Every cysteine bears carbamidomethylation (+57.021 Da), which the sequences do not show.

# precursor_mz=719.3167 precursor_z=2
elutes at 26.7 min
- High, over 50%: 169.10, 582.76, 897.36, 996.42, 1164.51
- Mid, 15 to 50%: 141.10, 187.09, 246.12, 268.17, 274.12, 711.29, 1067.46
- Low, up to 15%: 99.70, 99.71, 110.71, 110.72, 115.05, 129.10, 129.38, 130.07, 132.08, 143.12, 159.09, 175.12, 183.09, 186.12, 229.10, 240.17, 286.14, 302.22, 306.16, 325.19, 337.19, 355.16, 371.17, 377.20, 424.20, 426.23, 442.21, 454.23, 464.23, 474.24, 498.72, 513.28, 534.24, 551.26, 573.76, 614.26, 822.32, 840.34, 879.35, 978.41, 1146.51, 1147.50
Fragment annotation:
y1+: 175.12
y2+: 306.16
y3+: 377.20
y4+: 464.23
y5+: 551.26
y6+: 711.29
y7+: 840.34
y8+: 897.36
y9+: 996.42
y9++: 498.72
y10+: 1067.46
y10++: 534.24
y11+: 1164.51
y11++: 582.76
b2+: 274.12
b3+: 371.17
b4+: 442.21
y7-H2O+: 822.32
y8-H2O+: 879.35
y9-H2O+: 978.41
y11-H2O+: 1146.51
y11-H2O++: 573.76
b4-H2O+: 424.20
a2+: 246.12
int. PA-CO: 141.10
int. PA: 169.10
int. PAV: 268.17
int. VGE: 286.14
int. PAVG: 325.19
int. PAVGE: 454.23
int. PAVGEC: 614.26
Imm-W: 159.09
Suggested sequence: SWPAVGECSSAMR
Chance of being right: 99%
Modifications: only the fixed ones
Elemental formula: C59H92N18O20S2
Mass error: +0.8 ppm
Backbone bonds with an ion: 11 of 12
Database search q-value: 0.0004
Neutral mass: 1436.619 Da

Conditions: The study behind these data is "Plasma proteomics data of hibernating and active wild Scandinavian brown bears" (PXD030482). In terms of species, the sample is from Ursus arctos arctos. Conditions of this sample: material: blood plasma (EDTA); extract: 50K MWCO filter permeate. Proteins were cut into peptides with trypsin. Fragmentation: HCD; instrument: Q Exactive HF.